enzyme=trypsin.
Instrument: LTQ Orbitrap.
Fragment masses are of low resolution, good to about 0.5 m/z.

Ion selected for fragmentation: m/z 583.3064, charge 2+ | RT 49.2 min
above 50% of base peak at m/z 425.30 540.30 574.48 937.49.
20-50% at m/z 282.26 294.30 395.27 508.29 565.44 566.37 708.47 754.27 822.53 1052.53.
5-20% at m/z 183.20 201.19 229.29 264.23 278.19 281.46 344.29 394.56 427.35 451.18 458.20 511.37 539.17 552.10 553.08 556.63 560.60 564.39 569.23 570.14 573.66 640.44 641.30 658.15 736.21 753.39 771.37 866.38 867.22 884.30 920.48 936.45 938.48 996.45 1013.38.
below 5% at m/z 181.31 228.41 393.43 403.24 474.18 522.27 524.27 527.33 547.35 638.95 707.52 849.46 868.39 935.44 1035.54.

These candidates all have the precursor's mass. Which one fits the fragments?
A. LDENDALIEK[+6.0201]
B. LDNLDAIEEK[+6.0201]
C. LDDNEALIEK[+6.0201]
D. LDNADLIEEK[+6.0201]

Answer: C, LDDNEALIEK[+6.0201]. For the b and y ions, the match counts are 10 for A, 7 for B, 14 for C and 7 for D.

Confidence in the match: high, 99%
Fragment ions: a2 at 201.19, b2 at 229.29, y2-H2O at 264.23, y2 at 282.26, b3 at 344.29, y3 at 395.27, b4 at 458.20, y4 at 508.29, b5-H2O at 569.23, b5-NH3 at 570.14, p-H2O++ at 574.48, b6-NH3 at 641.30, b6 at 658.15, y6 at 708.47, b7-H2O at 753.39, b7-NH3 at 754.27, b7 at 771.37, y7 at 822.53, b8-H2O at 866.38, b8 at 884.30, y8-NH3 at 920.48, y8 at 937.49, y8 isotope at 938.48, b9-NH3 at 996.45, b9 at 1013.38, y9-NH3 at 1035.54, y9 at 1052.53